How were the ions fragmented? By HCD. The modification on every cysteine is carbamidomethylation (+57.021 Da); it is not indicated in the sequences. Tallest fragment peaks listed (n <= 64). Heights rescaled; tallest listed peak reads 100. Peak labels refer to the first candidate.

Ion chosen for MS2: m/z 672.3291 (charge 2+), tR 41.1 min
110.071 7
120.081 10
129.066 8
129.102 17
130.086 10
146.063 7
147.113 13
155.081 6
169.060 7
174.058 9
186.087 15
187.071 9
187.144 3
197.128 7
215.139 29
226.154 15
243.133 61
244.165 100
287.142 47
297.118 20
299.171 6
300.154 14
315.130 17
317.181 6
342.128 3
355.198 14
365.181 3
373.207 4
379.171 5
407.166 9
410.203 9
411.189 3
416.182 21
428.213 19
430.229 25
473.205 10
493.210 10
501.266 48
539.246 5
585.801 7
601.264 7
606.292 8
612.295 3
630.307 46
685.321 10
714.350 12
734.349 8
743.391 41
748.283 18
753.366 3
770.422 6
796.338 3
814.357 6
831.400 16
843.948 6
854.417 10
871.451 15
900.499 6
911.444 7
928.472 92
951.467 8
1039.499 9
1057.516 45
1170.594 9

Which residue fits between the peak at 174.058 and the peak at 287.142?
Gap 113.084: leucine or isoleucine (L/I), residue mass 113.084.

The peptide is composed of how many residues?
Its length is 12 residues.

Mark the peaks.
147.113 y1 +K; 244.165 y2 +P; 373.207 y3 +E; 430.229 y4 +G; 501.266 y5 +A; 630.307 y6 +E; 743.391 y7 +L; 871.451 y8 +Q; 928.472 y9 +G; 1057.516 y10 +E; 1170.594 y11 +L; 585.801 y11²⁺; 174.058 b1 +(ac)-M; 287.142 b2 +L; 416.182 b3 +E; 473.205 b4 +G; 601.264 b5 +Q; 714.350 b6 +L; 129.102 y1-H2O; 130.086 y1-NH3; 226.154 y2-H2O; 355.198 y3-H2O; 612.295 y6-H2O; 854.417 y8-NH3; 911.444 y9-NH3; 1039.499 y10-H2O; 146.063 a1; 129.066 internal AG; 169.060 internal EG-H2O; 186.087 internal GQ; 187.071 internal EG; 215.139 internal LE-CO; 243.133 internal LE; 297.118 internal EGQ-H2O; 299.171 internal GQL; 300.154 internal LEG; 315.130 internal EGQ; 428.213 internal LEGQ

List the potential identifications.
1. (ac)-MLEGQLEAGEPK (confidence 0.99)

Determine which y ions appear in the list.
y1, y2, y3, y4, y5, y6, y7, y8, y9, y10 and y11.

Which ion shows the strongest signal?
You are looking at y2 at m/z 244.165, which corresponds to the last 2 residues (PK), charge 1+.